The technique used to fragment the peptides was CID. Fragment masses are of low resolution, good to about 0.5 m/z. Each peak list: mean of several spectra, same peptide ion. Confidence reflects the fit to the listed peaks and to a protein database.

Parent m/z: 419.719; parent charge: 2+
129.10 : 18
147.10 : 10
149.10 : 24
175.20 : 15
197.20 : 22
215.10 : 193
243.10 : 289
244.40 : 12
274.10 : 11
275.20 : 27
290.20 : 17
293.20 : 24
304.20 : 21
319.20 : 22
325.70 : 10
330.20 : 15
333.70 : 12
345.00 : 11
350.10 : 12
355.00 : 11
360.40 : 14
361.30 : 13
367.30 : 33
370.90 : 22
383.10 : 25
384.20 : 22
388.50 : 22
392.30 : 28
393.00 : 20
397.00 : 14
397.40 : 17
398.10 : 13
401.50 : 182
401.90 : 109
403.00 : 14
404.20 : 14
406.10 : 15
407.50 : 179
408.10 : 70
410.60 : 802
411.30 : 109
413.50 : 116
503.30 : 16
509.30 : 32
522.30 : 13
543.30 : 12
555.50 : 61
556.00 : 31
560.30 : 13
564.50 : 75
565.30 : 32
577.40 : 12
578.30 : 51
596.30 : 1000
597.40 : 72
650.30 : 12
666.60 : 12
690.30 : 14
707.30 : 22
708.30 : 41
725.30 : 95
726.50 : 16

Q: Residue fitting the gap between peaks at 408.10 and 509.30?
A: The separation is 101.20, consistent with threonine (T) at residue mass 101.05.

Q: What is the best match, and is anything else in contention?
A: IESTFNK
Confidence: confident, 99%

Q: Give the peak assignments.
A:
  215.10 a2
  243.10 b2
  408.10 y3
  410.60 parent-18(2+)
  509.30 y4
  596.30 y5
  597.40 y5 M+1
  707.30 y6-18
  708.30 y6-17
  725.30 y6